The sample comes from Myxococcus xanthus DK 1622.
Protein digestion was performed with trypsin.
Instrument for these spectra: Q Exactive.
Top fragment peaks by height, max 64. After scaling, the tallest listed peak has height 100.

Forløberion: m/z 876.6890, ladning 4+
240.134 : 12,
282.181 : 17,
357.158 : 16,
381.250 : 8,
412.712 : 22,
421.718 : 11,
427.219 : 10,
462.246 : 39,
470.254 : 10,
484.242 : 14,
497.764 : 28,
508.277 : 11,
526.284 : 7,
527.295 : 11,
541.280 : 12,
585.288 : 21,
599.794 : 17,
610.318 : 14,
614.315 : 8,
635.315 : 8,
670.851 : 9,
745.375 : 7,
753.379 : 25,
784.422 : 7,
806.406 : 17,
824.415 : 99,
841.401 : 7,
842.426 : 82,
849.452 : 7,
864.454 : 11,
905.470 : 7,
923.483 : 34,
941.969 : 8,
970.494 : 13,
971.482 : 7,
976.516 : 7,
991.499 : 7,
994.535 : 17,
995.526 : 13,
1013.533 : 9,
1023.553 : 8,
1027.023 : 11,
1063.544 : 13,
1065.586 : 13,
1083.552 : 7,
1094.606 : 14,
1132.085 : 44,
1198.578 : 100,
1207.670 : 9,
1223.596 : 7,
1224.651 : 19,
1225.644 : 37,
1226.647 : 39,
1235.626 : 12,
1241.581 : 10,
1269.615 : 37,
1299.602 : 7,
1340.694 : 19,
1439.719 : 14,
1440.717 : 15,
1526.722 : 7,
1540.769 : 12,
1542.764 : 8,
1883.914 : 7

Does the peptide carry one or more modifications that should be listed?
Reportable modification: yes; carbamidomethylation on C13.

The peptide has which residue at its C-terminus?
It is arginine (R).

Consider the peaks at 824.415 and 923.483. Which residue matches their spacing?
It works out to 99.068, which fits valine (V) (residue mass 99.068).

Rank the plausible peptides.
TPSLADPAAVASC[+57.0215]PLAVNDLTGLAPMQPGAFGTHR
Match confidence: firm, 98%

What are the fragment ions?
1198.58: y11+
824.42: b9+
842.43: y8+
1132.09: y22++
1269.62: y12+
923.48: b10+
753.38: b8+
412.71: y8-H2O++
585.29: b6+
806.41: b9-H2O+
282.18: internal PLA
599.79: y11++
357.16: internal PMQ
1440.72: y14+ isotope
484.24: internal PSLAD
1439.72: y14+
610.32: internal PLAVND
1063.54: b12-H2O+
970.49: y9+
1540.77: y15+
240.13: internal PAA
421.72: y8++
1027.02: y20++
470.25: b5+
1241.58: b13+
635.32: y12++
941.97: y18++
381.25: internal PLAV
905.47: b10-H2O+
976.52: b11-H2O+
991.50: y19++
745.38: y7+
1083.55: y21++

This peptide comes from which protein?
Uncharacterized protein (MXAN_3053, Q1D7W2), residues 347 to 381.